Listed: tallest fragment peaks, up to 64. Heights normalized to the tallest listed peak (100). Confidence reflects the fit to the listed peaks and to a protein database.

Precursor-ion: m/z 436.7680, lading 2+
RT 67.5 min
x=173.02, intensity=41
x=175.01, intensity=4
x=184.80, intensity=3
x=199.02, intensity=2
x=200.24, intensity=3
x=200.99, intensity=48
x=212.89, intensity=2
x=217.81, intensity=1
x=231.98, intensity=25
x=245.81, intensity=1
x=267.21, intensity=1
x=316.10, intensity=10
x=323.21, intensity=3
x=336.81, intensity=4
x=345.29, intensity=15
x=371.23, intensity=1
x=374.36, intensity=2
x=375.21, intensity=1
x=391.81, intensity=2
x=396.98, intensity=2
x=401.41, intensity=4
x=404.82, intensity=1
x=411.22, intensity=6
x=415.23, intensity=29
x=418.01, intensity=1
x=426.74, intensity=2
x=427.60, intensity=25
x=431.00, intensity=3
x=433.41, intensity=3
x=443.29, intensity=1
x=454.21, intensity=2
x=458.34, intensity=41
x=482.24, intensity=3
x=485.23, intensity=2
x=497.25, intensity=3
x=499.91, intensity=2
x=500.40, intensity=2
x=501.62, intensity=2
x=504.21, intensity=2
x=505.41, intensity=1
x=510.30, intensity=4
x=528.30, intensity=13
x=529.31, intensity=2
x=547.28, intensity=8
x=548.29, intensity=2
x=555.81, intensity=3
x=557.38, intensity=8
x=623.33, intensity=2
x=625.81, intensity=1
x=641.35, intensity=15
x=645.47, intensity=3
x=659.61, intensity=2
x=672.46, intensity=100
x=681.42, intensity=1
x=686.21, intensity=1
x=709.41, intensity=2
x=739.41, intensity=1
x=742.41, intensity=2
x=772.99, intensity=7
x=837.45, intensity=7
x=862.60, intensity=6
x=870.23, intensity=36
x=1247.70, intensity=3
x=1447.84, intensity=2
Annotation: y1 +R = 175.01, y2 +G = 231.98, y3 +L = 345.29, y4 +I = 458.34, y5 +V = 557.38, y6 +D = 672.46, y6^2 = 336.81, b2 +TV = 200.99, b3 +D = 316.10, b4 +V = 415.23, b5 +I = 528.30, b6 +L = 641.35, b5-H2O = 510.30, b6-H2O = 623.33, a2 = 173.02, a5 = 500.40, precursor-H2O^2 = 427.60, b5 M+1 = 529.31
Match: TVDVILGR
Reliability: confident
Calculated monoisotopic mass: 871.5127 Da
Intensity explained: 72%
Bonds covered: 6 of 7
Order taken from the database: T1-V2

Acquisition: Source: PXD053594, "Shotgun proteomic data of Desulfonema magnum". Sample source (organism): Desulfonema magnum str. Montpellier. Cell pellets lysed in urea/thiourea buffer, reduced, alkylated, in-solution trypsin digest (1 µg); nanoLC trap-column with 25 cm C18 column, 240 min gradient; captive spray ESI, amaZon speed ETD ion trap, positive mode, top-20 MS/MS. Conditions of this sample: material: cells; medium: succinate; extract: whole-cell lysate, in-solution tryptic digest (shotgun). The proteins underwent trypsin digestion. Instrument used: Bruker Daltonics amaZon series. The fragment scans are low resolution (about ±0.5 m/z).